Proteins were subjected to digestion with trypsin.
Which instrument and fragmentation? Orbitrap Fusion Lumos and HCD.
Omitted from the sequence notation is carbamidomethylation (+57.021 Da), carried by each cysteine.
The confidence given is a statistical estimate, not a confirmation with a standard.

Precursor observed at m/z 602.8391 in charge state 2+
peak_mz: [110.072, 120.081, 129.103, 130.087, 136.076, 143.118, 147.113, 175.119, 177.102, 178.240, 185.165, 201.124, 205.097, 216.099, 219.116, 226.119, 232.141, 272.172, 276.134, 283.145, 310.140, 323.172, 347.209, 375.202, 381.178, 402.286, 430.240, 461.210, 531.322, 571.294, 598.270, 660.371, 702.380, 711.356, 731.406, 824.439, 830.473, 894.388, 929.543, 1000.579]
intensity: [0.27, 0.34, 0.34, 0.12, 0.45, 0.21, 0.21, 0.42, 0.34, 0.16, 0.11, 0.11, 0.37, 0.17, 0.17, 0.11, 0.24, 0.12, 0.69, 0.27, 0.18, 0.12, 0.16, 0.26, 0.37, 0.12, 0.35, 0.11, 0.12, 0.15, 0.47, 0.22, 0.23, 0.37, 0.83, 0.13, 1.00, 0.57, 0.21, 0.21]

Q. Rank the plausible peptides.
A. GFAVVAEEVRK
Certainty: 0.99

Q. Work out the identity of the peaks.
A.
120.081,imm F
129.103,y1-H2O+
130.087,y1-NH3+
147.113,y1+
177.102,a2+
205.097,b2+
276.134,b3+
347.209,a4+
375.202,b4+
402.286,y3+
531.322,y4+
660.371,y5+
731.406,y6+
830.473,y7+
929.543,y8+
1000.579,y9+

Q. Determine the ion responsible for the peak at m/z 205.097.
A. The peak at m/z 205.097 is b2+: the first 2 residues (GF), charge 1+.

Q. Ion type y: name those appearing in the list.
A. y1, y3, y4, y5, y6, y7, y8 and y9.